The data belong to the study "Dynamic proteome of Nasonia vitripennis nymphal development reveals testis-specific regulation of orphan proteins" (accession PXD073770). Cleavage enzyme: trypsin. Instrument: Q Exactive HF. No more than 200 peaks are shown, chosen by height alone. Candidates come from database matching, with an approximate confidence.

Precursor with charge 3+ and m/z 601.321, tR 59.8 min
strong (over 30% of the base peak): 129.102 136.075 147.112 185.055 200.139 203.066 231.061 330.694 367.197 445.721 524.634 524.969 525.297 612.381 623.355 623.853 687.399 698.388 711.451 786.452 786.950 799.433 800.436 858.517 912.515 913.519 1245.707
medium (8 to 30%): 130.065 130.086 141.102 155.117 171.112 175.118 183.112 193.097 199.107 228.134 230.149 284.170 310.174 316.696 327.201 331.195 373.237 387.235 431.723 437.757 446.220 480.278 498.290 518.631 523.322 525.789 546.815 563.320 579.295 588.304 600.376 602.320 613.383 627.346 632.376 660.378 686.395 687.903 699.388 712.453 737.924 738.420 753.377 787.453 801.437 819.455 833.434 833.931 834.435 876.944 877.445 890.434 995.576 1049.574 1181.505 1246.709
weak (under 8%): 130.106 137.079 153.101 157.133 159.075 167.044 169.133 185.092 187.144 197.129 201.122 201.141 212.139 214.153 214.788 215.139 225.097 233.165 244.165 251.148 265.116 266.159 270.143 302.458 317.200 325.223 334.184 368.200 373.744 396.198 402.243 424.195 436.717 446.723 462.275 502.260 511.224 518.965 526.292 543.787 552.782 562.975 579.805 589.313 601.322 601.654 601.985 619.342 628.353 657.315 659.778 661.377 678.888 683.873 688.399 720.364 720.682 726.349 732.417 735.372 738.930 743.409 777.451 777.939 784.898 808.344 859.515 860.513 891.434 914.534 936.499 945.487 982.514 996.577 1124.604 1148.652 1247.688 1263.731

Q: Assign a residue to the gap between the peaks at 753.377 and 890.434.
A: Between the peaks lies a gap of 137.057, matching histidine (H), for which the residue mass is 137.059.

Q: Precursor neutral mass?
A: By the relation M = (m/z − 1.00728) × 3, M is 1800.941 Da.

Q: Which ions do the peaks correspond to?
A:
mz,ion
147.112,y1 +K
310.174,y2 +Y
367.197,y3 +G
480.278,y4 +I
627.346,y5 +F
698.388,y6 +A
799.433,y7 +T
912.515,y8 +L
1049.574,y9 +H
525.297,y9++
1148.652,y10 +V
1245.707,y11 +P
623.355,y11++
687.399,y12++ +K
737.924,y13++ +T
786.452,y14++ +P
524.634,y14+++
562.975,y15+++ +D
231.061,b2 +DD
753.377,b7
890.434,b8 +H
445.721,b8++
502.260,b9++ +L
552.782,b10++ +T
588.304,b11++ +A
129.102,y1-H2O
130.086,y1-NH3
678.888,y12-NH3++
777.451,y14-H2O++
777.939,y14-NH3++
735.372,b7-H2O
436.717,b8-H2O++
543.787,b10-H2O++
579.295,b11-H2O++
203.066,a2
601.322,precursor+++
169.133,int. PV-CO
171.112,int. IG
187.144,int. LT-CO
197.129,int. PV
199.107,int. PT
212.139,int. TK-H2O
215.139,int. LT
230.149,int. TK
251.148,int. HL
325.223,int. KPV
327.201,int. PTK
334.184,int. PVH
523.322,int. PTKPV
660.378,int. PTKPVH
136.075,Y immonium
130.106,y1-H2O iso1
137.079,Y immonium iso1
368.200,y3 iso1
446.220,b8++ iso1
446.723,b8++ iso2
524.969,y14+++ iso1
601.654,precursor+++ iso1
601.985,precursor+++ iso2
623.853,y11++ iso1
628.353,y5 iso1
661.377,int. PTKPVH iso1
687.903,y12++ iso1
688.399,y12++ iso2
699.388,y6 iso1
738.420,y13++ iso1
786.950,y14++ iso1
787.453,y14++ iso2
800.436,y7 iso1
801.437,y7 iso2
891.434,b8 iso1
913.519,y8 iso1
1246.709,y11 iso1

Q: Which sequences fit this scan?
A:
1. DDPTKPVHLTAFIGYK (almost certain, 99%)